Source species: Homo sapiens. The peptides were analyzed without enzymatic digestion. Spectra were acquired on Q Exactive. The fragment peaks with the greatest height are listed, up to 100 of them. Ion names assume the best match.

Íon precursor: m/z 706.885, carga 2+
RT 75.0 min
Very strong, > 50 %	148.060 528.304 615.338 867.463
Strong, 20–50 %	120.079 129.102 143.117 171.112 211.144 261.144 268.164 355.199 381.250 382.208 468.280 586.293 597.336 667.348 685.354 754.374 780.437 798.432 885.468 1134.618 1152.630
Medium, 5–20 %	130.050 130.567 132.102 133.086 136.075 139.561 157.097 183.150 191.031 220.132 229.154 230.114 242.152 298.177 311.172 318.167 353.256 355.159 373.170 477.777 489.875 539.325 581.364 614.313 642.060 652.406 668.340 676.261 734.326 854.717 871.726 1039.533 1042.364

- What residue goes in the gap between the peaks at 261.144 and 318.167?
  The two peaks differ by 57.023; this matches glycine (G), residue mass 57.021.

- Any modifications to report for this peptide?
  No modifications to list.

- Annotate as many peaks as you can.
  148.060 y1+ +E; 261.144 y2+ +I; 318.167 y3+ +G; 528.304 y5+ +PL; 615.338 y6+ +S; 157.097 b2+ +VG; 373.170 b4+ +ES; 614.313 b7+ +VAA; 685.354 b8+ +A; 798.432 b9+ +L; 885.468 b10+ +S; 1152.630 b13+ +PLG; 130.050 y1-H2O+; 355.159 b4-H2O+; 667.348 b8-H2O+; 780.437 b9-H2O+; 867.463 b10-H2O+; 1134.618 b13-H2O+; 129.102 a2+; 143.117 int(VA-CO); 171.112 int(VA); 183.150 int(PL-CO); 211.144 int(PL); 242.152 int(VAA); 268.164 int(PLG); 298.177 int(LSP); 355.199 int(SPLG); 381.250 int(PLGI)

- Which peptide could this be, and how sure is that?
  VGESVAAALSPLGIE
Certainty: very high
Competing matches: n/a

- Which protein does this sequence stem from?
  Sequestosome-1 (SQSTM1, Q13501), residues 240 to 254.

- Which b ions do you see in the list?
  b2, b4, b7, b8, b9, b10 and b13.